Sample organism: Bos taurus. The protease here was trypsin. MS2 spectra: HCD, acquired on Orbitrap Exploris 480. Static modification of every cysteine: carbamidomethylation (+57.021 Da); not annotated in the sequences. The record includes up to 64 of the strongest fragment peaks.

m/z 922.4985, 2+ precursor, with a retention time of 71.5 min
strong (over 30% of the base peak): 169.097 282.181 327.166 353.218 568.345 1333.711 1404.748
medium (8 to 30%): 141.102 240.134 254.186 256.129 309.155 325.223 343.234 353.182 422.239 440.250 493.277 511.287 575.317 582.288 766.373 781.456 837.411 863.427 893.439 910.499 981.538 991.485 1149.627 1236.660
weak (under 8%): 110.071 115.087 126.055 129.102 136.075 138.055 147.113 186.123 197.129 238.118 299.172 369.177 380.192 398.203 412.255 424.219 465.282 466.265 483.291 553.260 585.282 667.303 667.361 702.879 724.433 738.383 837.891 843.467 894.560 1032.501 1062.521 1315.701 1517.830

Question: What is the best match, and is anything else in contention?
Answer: SAPAIAPSPAAEGGVPGAPVK
Probability correct: 99%
Alternatives: none in contention

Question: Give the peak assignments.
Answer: y1 = 147.11, y3 = 343.23, y6 = 568.35, y8 = 724.43, y9 = 781.46, y10 = 910.50, y11 = 981.54, y13 = 1149.63, y13^2 = 575.32, y14 = 1236.66, y15 = 1333.71, y15^2 = 667.36, y16 = 1404.75, y16^2 = 702.88, y17 = 1517.83, y19^2 = 843.47, b3 = 256.13, b4 = 327.17, b5 = 440.25, b6 = 511.29, y1-H2O = 129.10, y3-H2O = 325.22, y15-H2O = 1315.70, b3-H2O = 238.12, b4-H2O = 309.16, b5-H2O = 422.24, b6-H2O = 493.28, a4 = 299.17, a5 = 412.26, a6 = 483.29, internal-AP-CO = 141.10, internal-AP = 169.10, internal-VP = 197.13, internal-APA = 240.13, internal-PAI = 282.18, internal-APSP = 353.18, internal-APAI = 353.22, internal-PAAE = 369.18, internal-PSPAA = 424.22, internal-PSPAAE = 553.26

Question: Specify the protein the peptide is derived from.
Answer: Protein 4.1 (EPB41, Q9N179), residues 351 to 371.